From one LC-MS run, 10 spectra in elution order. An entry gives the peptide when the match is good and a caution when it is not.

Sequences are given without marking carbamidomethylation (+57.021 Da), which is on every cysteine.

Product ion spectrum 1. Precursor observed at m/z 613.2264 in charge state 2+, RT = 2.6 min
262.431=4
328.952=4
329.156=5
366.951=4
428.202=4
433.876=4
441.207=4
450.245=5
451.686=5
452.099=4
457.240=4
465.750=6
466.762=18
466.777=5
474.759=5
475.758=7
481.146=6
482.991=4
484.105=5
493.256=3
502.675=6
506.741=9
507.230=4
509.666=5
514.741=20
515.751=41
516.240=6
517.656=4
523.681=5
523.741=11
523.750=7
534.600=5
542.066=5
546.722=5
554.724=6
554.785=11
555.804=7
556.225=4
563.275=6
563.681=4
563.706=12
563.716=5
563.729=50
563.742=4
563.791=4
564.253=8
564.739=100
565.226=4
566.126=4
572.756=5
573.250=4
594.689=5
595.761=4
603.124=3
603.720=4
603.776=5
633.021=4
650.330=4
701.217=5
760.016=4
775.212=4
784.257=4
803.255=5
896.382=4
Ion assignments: 329.16 is b3, 517.66 is b8-NH3²⁺
Best candidate: GRDS[Phospho]PY[Phospho]QSR
Match probability: 0.25
Lower-ranked matches: GRDSPY[Phospho]QS[Phospho]R, 0.20; GRDS[Phospho]PYQS[Phospho]R, 0.10
The peaks do not settle the modification site.

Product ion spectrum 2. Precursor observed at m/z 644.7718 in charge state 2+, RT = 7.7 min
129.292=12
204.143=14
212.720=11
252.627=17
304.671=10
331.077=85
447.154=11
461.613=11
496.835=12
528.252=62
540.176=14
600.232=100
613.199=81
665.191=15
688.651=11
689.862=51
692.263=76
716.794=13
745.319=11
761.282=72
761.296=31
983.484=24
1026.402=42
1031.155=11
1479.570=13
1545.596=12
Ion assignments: 761.28 is y5, 1026.40 is y7, 528.25 is b4
Best candidate: VYHQQY[Phospho]QDK
Match probability: 0.90
Lower-ranked matches: none close

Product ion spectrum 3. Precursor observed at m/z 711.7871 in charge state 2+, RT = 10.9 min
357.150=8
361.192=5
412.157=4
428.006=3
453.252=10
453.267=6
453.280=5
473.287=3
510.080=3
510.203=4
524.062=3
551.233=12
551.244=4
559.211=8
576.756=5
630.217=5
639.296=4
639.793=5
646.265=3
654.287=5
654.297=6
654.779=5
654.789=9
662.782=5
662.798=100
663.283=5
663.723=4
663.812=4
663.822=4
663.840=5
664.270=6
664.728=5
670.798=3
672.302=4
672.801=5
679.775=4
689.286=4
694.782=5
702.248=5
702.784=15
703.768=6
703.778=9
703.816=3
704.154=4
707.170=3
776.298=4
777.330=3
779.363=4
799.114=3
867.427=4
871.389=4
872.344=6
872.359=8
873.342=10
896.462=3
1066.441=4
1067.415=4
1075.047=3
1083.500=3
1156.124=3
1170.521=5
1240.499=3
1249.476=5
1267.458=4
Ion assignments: 357.15 is y3, 559.21 is y5, 872.34 is y8, 551.23 is b4, 777.33 is b6, 1066.44 is b9, 453.25 is b4-H3PO4, 1249.48 is b11-H2O, 662.80 is prec-H3PO4²⁺, 702.78 is prec-H2O²⁺
Best candidate: RNIS[Phospho]PESSDNSH
Match probability: 0.90
Lower-ranked matches: none close

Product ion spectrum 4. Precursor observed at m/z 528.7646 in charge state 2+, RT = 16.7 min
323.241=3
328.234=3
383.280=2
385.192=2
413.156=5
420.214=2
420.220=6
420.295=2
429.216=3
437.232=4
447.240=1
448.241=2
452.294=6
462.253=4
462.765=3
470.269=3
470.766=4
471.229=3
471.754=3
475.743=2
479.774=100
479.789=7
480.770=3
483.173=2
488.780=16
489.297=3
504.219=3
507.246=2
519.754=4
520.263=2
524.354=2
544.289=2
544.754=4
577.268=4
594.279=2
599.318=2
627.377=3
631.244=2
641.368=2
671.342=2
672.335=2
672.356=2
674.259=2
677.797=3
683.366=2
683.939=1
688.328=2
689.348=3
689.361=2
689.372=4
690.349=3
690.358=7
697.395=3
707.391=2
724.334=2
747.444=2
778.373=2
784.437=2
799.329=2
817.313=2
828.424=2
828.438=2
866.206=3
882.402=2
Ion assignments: 420.22 is y4, 507.25 is y5, 674.26 is y6, 383.28 is b3, 724.33 is b6, 882.40 is b8, 689.36 is y7-H3PO4, 452.29 is b4-H3PO4, 697.40 is b7-H3PO4, 784.44 is b8-H3PO4, 479.77 is prec-H3PO4²⁺, 519.75 is prec-H2O²⁺
Best candidate: IRLS[Phospho]SSASR
Match probability: 0.95
Lower-ranked matches: none close

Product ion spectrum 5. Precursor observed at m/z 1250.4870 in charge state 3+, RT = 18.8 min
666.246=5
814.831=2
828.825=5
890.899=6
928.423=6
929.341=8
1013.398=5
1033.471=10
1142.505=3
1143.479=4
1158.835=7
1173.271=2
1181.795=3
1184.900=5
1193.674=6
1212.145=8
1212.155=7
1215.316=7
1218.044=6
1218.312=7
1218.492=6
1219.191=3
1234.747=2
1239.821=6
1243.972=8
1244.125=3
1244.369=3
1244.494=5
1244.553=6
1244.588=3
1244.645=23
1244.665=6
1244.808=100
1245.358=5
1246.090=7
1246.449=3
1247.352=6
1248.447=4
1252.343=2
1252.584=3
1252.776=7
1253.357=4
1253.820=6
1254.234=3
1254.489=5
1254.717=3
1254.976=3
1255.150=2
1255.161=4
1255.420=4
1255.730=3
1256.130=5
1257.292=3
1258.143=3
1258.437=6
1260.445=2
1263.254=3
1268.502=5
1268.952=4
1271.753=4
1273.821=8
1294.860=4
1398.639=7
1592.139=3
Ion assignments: none made
Best candidate: unidentified

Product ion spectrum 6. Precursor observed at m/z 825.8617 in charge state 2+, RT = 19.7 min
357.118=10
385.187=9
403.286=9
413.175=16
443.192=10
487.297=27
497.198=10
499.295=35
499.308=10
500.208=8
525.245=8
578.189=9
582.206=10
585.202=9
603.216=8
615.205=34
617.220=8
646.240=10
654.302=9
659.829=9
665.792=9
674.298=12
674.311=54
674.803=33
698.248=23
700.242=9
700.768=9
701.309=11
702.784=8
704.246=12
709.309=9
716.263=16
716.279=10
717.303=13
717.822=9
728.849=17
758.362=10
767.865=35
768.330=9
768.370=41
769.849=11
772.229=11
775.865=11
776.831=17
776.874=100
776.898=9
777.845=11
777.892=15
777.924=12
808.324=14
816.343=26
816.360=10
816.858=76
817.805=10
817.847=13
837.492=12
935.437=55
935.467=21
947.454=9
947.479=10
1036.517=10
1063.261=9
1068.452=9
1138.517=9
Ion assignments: 499.30 is y5, 935.44 is y9, 525.25 is y10²⁺, 674.31 is y13²⁺, 717.82 is y14²⁺, 716.28 is b7, 665.79 is y13-NH3²⁺, 709.31 is y14-NH3²⁺, 497.20 is b5-H2O, 776.87 is prec-H3PO4²⁺, 816.86 is prec-H2O²⁺, 413.18 is int(PNSN)
Best candidate: ESSPNSNPATS[Phospho]PGGIR
Match probability: 0.80
Lower-ranked matches: ESSPNSNPAT[Phospho]SPGGIR, 0.05
The peaks do not settle the modification site.

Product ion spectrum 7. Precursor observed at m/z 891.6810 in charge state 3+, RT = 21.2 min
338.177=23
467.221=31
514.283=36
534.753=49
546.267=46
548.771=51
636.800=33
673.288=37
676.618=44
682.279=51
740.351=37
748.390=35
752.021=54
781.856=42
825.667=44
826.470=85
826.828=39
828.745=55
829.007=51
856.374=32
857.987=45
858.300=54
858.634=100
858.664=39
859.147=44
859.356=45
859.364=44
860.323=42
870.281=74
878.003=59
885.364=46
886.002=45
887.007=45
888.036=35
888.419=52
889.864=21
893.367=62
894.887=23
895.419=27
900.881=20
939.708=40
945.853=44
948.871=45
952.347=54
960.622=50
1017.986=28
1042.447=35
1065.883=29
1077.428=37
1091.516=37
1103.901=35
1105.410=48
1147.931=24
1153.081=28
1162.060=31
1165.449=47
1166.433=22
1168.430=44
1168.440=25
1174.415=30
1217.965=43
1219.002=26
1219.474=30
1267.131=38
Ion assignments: 534.75 is y10²⁺, 1103.90 is y18²⁺, 1168.43 is y19²⁺, 1217.97 is y20²⁺, 857.99 is y21³⁺, 338.18 is b3, 467.22 is b4, 826.83 is y14-H2O²⁺, 886.00 is prec-NH3³⁺
Best candidate: THVESCCEETY[Phospho]ETLDHGSEPGR
Match probability: 0.55
Lower-ranked matches: none close

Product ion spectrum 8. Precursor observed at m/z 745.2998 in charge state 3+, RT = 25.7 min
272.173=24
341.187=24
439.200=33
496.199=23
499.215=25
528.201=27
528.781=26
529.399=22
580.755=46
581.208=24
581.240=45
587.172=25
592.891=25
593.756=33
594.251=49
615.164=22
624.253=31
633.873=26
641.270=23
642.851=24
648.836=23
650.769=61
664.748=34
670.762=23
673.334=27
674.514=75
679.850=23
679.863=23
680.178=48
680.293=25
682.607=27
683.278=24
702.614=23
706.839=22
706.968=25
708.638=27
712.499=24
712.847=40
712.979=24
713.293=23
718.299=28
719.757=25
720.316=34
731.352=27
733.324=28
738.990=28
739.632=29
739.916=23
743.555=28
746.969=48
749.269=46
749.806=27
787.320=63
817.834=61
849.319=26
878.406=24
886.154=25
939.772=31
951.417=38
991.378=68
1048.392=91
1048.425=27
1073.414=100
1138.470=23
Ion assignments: 272.17 is y2, 749.27 is y5, 991.38 is y8, 1048.39 is y9, 581.24 is y10²⁺, 624.25 is b7, 787.32 is b8, 1073.41 is b11, 593.76 is b12²⁺, 650.77 is b14²⁺, 341.19 is y3-H2O, 528.20 is b11-H2O²⁺, 670.76 is b15-NH3²⁺, 739.63 is prec-NH3³⁺
Best candidate: HSMGPGGYGDNLGGGQM[Oxidation]Y[Phospho]SPR
Match probability: 0.85
Lower-ranked matches: HSMGPGGYGDNLGGGQM[Oxidation]YS[Phospho]PR, 0.05
The peaks do not settle the modification site.

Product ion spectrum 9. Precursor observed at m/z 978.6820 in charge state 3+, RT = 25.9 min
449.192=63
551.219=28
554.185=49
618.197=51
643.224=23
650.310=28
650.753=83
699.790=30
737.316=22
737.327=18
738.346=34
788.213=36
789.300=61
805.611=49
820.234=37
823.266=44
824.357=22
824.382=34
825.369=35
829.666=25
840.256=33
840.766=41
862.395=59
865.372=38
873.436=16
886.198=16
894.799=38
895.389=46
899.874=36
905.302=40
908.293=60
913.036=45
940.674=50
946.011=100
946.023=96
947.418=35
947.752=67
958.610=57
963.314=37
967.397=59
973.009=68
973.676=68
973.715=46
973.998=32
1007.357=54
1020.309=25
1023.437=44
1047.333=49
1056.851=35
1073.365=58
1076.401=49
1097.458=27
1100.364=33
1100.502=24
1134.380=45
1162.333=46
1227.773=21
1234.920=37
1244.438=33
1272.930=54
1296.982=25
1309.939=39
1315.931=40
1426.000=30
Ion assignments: 551.22 is y4, 737.33 is y6, 824.36 is y7, 895.39 is y8, 1097.46 is y10, 1073.37 is y19²⁺, 789.30 is b5, 1020.31 is b16²⁺, 1315.93 is b22²⁺, 1047.33 is b17-NH3²⁺, 1134.38 is b19-NH3²⁺, 946.02 is prec-H3PO4³⁺, 973.01 is prec-NH3³⁺
Best candidate: RY[Phospho]EPYGMY[Phospho]SDDDANSDASSVCSER
Match probability: 0.50
Lower-ranked matches: RYEPY[Phospho]GMY[Phospho]SDDDANSDASSVCSER, 0.30
The peaks do not settle the modification site.

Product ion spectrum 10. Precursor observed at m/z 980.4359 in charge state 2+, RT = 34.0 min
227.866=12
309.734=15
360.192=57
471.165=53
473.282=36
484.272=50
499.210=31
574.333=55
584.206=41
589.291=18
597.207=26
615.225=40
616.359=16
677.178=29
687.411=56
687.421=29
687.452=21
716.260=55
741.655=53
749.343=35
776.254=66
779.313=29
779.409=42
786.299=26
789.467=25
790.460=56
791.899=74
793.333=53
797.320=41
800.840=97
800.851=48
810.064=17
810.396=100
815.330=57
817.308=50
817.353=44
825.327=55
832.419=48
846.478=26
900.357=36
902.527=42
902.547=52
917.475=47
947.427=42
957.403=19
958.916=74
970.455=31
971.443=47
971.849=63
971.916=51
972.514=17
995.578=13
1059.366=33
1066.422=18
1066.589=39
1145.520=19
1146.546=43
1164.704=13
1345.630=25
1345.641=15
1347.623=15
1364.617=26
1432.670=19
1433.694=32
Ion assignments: 360.19 is y3, 473.28 is y4, 574.33 is y5, 687.41 is y6, 1145.52 is y10, 1345.64 is y12, 1432.67 is y13, 471.17 is b4, 615.23 is b6, 815.33 is b8, 597.21 is b6-H2O, 797.32 is b8-H2O, 971.44 is prec-H2O²⁺, 971.92 is prec-NH3²⁺
Best candidate: VY[Phospho]GAGSSLY[Phospho]GGTITINAR
Match probability: 0.90
Lower-ranked matches: none close

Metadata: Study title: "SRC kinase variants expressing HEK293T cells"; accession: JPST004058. This one is from Homo sapiens. The sample: strain: HEK293T; material: cell lysate; extract: TiO2 phosphopeptide enrichment. The proteins underwent trypsin digestion.